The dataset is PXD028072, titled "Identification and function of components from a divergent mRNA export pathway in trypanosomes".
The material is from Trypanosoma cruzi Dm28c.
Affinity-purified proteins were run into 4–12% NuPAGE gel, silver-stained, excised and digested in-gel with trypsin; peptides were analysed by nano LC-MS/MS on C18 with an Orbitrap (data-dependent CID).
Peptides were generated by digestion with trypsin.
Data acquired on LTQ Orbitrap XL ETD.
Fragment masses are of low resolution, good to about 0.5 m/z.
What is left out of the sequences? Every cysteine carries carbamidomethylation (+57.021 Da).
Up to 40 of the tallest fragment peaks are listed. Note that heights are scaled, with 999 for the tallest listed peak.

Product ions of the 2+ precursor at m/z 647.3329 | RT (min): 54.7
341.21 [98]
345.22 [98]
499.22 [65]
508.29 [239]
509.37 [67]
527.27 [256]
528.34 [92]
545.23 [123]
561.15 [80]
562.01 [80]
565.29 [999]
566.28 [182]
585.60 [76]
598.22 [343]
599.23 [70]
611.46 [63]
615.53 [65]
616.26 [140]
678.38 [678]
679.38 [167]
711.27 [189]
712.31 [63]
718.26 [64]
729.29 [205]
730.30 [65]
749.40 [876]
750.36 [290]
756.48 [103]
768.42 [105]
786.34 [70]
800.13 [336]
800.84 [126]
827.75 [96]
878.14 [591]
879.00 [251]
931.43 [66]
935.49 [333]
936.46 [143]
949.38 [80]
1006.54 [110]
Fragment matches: y3+ +VAR 345.22; y4+ +Y 508.29; y5+ +G 565.29; y6+ +L 678.38; y7+ +A 749.40; y8+ +W 935.49; y9+ +A 1006.54; b5+ 545.23; b6+ +A 616.26; b7+ +L 729.29; b8+ +G 786.34; b9+ +Y 949.38; b4-H2O+ 341.21; b5-H2O+ 527.27; b6-H2O+ 598.22; b7-H2O+ 711.27; b8-H2O+ 768.42; b9-H2O+ 931.43; y4+ isotope 509.37; b5-H2O+ isotope 528.34; y5+ isotope 566.28; y6+ isotope 679.38; b7-H2O+ isotope 712.31; b7+ isotope 730.30; y7+ isotope 750.36; y8+ isotope 936.46
Peptide matches:
- ESAAWALGYVAR (firm)
Modifications: none
Elemental formula: C59H88N16O17
Calculated monoisotopic mass: 1292.6513 Da
Precursor error: -0.1 ppm
Matched intensity: 75%
Backbone bonds with an ion: 7 of 11
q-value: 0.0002
From protein: Sperm-associated antigen 6 (TCDM_09750, V5D560)
Residues: 143-154